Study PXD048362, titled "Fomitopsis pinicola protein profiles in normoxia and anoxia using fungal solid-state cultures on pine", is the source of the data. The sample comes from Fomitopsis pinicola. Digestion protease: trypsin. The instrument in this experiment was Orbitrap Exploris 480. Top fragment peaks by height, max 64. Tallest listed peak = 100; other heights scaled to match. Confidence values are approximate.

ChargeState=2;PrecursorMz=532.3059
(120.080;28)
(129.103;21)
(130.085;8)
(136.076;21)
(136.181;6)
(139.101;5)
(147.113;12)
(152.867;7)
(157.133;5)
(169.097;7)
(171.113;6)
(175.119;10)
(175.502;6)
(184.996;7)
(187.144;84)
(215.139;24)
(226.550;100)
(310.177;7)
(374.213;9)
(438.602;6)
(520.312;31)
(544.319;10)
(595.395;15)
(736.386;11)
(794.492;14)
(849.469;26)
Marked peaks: a(2) (187.14), y(4) (520.31), y(7) (849.47), b(2) (215.14), y(1)-H2O (129.10), imm. Y (136.08), y(1) (147.11), y(6) (736.39), y(1)-NH3 (130.09), y(2) (310.18)
Putative peptide: TIITDPLYK
Conf.: 99%
Alternative assignments: none
Chemical formula: C50H82N10O15 | Theoretical neutral mass: 1062.5961 Da | Precursor error: +1.1 ppm | Share of listed intensity explained: 50% | Residues whose order the peaks leave open: T1-I2, T4-D5, P6-L7